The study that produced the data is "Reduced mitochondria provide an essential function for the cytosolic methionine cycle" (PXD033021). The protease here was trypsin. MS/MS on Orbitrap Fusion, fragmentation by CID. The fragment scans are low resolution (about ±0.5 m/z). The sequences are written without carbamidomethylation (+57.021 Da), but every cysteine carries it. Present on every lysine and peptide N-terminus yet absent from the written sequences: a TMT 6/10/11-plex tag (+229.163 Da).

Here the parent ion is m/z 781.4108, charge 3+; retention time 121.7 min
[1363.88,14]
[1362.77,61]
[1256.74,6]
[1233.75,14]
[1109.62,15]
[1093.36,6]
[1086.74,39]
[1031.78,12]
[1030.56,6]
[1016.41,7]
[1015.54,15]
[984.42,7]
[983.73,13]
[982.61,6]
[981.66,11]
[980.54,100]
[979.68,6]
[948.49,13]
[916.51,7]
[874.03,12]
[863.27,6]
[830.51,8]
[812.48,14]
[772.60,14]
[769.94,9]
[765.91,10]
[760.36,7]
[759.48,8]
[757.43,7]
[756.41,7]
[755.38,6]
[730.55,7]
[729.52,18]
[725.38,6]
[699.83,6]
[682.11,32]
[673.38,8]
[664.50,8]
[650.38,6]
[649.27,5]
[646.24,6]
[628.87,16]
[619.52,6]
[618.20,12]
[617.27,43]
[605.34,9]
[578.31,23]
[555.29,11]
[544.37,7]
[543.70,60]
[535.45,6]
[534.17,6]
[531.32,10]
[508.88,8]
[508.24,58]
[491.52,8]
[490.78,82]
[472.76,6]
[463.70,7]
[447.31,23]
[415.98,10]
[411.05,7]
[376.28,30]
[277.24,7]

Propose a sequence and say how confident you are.
* SVAEITNAAFEPASM(ox)MAK | 0.95
* SVAEITNAAFEPASMM(ox)AK | 0.05

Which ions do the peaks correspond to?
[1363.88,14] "b11+ M+1"
[1362.77,61] "b11+"
[1256.74,6] "y9+"
[1233.75,14] "b10+"
[1109.62,15] "y8+"
[1093.36,6] "n/a"
[1086.74,39] "b9+"
[1031.78,12] "n/a"
[1030.56,6] "n/a"
[1016.41,7] "b8+ M+1"
[1015.54,15] "b8+"
[984.42,7] "n/a"
[983.73,13] "n/a"
[982.61,6] "n/a"
[981.66,11] "y7+ M+1"
[980.54,100] "y7+"
[979.68,6] "n/a"
[948.49,13] "b16++"
[916.51,7] "n/a"
[874.03,12] "b15-H2O++"
[863.27,6] "n/a"
[830.51,8] "b6+"
[812.48,14] "y5+"
[772.60,14] "n/a"
[769.94,9] "n/a"
[765.91,10] "b13++"
[760.36,7] "n/a"
[759.48,8] "n/a"
[757.43,7] "n/a"
[756.41,7] "n/a"
[755.38,6] "n/a"
[730.55,7] "n/a"
[729.52,18] "b5+"
[725.38,6] "y4+"
[699.83,6] "y11++"
[682.11,32] "b11++"
[673.38,8] "n/a"
[664.50,8] "y10++"
[650.38,6] "n/a"
[649.27,5] "n/a"
[646.24,6] "n/a"
[628.87,16] "y9++"
[619.52,6] "n/a"
[618.20,12] "n/a"
[617.27,43] "b10++"
[605.34,9] "n/a"
[578.31,23] "y3+"
[555.29,11] "y8++"
[544.37,7] "n/a"
[543.70,60] "b9++"
[535.45,6] "n/a"
[534.17,6] "n/a"
[531.32,10] "n/a"
[508.88,8] "n/a"
[508.24,58] "b8++"
[491.52,8] "n/a"
[490.78,82] "y7++"
[472.76,6] "n/a"
[463.70,7] "n/a"
[447.31,23] "y2+"
[415.98,10] "b6++"
[411.05,7] "n/a"
[376.28,30] "y1+"
[277.24,7] "n/a"

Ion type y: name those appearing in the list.
y1, y2, y3, y4, y5, y7, y8, y9, y10 and y11.